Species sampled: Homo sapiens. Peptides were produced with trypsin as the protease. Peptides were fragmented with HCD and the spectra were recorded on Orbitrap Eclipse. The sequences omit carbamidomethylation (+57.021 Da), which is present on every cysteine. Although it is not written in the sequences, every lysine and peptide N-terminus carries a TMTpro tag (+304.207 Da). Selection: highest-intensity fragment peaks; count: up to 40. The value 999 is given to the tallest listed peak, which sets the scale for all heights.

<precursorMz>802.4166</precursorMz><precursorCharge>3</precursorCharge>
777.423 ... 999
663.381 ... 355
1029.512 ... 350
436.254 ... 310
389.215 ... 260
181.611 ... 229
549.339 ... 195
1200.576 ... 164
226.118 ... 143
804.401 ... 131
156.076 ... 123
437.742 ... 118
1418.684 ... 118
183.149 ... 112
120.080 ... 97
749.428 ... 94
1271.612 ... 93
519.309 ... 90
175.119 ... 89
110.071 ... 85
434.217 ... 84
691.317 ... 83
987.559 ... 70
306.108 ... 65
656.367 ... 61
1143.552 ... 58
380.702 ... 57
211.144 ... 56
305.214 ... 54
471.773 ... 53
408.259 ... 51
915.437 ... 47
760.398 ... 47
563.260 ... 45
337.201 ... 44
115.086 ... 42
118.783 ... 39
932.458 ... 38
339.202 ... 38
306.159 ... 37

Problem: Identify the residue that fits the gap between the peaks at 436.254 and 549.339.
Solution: Gap 113.085: leucine or isoleucine (L/I), residue mass 113.084.

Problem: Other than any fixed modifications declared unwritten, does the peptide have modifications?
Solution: Modifications to report: none.

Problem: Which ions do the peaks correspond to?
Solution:
b4: 777.423
b3: 663.381
y8: 1029.512
b1: 436.254
int LFAG: 389.215
b2: 549.339
y10: 1200.576
int PQ: 226.118
y6: 804.401
y12: 1418.684
int PL-CO: 183.149
immonium F: 120.080
a4: 749.428
y11: 1271.612
y1: 175.119
y3: 434.217
y5: 691.317
b6: 987.559
y9: 1143.552
int PL: 211.144
intact tag: 305.214
a1: 408.259
y7-NH3: 915.437
b4-NH3: 760.398
y4: 563.260
y7: 932.458
int PQL: 339.202
y2: 306.159

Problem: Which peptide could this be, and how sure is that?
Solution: MLNNPLFAGNPQLQEQMR (confidence 0.99)

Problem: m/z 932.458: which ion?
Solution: You are looking at y7 at m/z 932.458, which corresponds to the last 7 residues (QLQEQMR), charge 1+.

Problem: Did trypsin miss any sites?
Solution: No, none.

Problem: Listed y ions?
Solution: y1, y2, y3, y4, y5, y6, y7, y8, y9, y10, y11 and y12.